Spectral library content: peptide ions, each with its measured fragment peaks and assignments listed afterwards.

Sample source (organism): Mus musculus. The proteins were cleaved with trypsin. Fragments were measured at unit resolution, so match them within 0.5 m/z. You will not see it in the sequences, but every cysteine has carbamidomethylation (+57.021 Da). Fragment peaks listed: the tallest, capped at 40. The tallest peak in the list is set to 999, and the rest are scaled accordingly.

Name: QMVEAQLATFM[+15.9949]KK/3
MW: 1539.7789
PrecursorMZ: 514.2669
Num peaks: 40
129.11 800 y1-H2O
130.06 409
136.05 327
147.10 393 y1
167.10 977
183.05 348
184.16 370
200.07 413
201.09 304
212.17 277
214.10 469
215.13 363
229.12 519
243.08 349
249.09 303
275.18 421 y2
276.12 457
300.17 297
311.21 440
329.07 266
335.61 278
470.21 344 b4-H2O
471.11 312
472.28 274
541.24 760 b5-H2O
542.18 274
558.23 345
559.32 366 b5
569.18 267 y4
606.40 525
669.33 713
670.34 999 y5
671.05 274
677.39 499
686.35 288
741.36 901 y6
742.33 285 y6 iso1
743.30 273
790.50 448
854.52 420 y7
Probability: 99%

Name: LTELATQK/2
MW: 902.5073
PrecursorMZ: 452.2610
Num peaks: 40
102.01 254
110.04 161
129.12 698 y1-H2O
130.13 248
135.97 163
142.13 684
147.04 197 y1
152.10 264
170.01 268
185.09 178
187.08 999 a2
197.14 216 b2-H2O
213.06 177
215.11 395 b2
225.08 170
230.08 304
231.11 200
239.18 170
240.14 227
243.07 155
257.08 471 y2-H2O
258.14 440
275.16 188 y2
283.16 218
285.20 139
329.07 142
341.25 132
344.22 154 b3
376.17 406 y3
379.13 138
430.22 131 y4-NH3
447.28 601 y4
448.29 216 y4 iso1
560.34 343 y5
561.20 196
671.28 143
689.33 430 y6
690.27 235 y6 iso1
790.43 319 y7
791.41 308
Probability: 99%

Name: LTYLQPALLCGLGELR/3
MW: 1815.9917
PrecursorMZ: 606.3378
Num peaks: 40
169.11 306
175.16 254 y1
187.15 298 a2
199.17 295
215.13 154 b2
218.02 141
227.14 121
242.12 145
249.13 118
282.14 324
288.24 481 y2
360.21 334 b3-H2O
367.24 130
378.17 194 b3
379.19 123
393.22 113
395.20 170
405.18 150
474.25 709 y4
475.21 289 y4 iso1
491.29 233 b4
506.31 114
587.40 253 y5
619.34 262 b5
620.32 143
644.34 999 y6
645.37 446 y6 iso1
646.39 114
787.41 202 b7
788.36 148
804.41 965 y7
805.37 611 y7 iso1
806.40 238
917.52 424 y8
918.54 361
919.43 139
984.56 182
1030.58 191 y9
1031.56 188
1198.67 165 y11
Probability: 99%

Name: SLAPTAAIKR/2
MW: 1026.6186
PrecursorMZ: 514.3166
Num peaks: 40
110.05 126
129.04 209
130.12 70
133.13 69
141.10 101
156.06 66
171.04 110
173.07 557 a2
174.07 153
175.12 148 y1
181.07 76
198.98 54
201.07 999 b2
202.11 177
229.17 89
272.14 54 b3
303.21 51 y2
330.67 63 y6^2
341.11 65 a4
378.73 212
379.22 289 y7^2
379.79 157
402.09 57
414.82 116
488.29 62
558.36 84 y5
559.23 102
601.26 74
659.37 160 y6
660.42 152
661.31 118
704.35 189
756.45 333 y7
757.44 439
757.83 58
758.33 135
803.33 143
827.49 95 y8
828.34 150
829.54 76
Probability: 99%

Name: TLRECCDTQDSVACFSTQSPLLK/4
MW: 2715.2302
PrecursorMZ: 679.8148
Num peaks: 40
147.15 311 y1
159.08 222
187.17 788 a2
215.21 228 b2
230.09 306
232.06 221
244.12 244
260.17 223 y2
280.10 253
283.12 743
284.04 272
298.21 295
385.09 223
468.17 250 b7^2
470.29 999 y4
472.19 276
557.35 454 y5
583.13 238
640.27 293 b10^2
660.47 289
675.28 510
684.24 215 b11^2
685.48 435 y6
686.35 214 y6 iso1
724.74 250 b12-NH3^2 or b12-H2O^2
743.40 353
786.41 779 y7
787.43 256 y7 iso1
812.51 237
820.46 364 b6
821.38 203 b6 iso1
837.41 232
873.48 752 y8
874.52 363 y8 iso1
901.44 245
936.36 415
988.51 338
989.51 228
1020.56 421 y9
1036.40 257 b8
Probability: 99%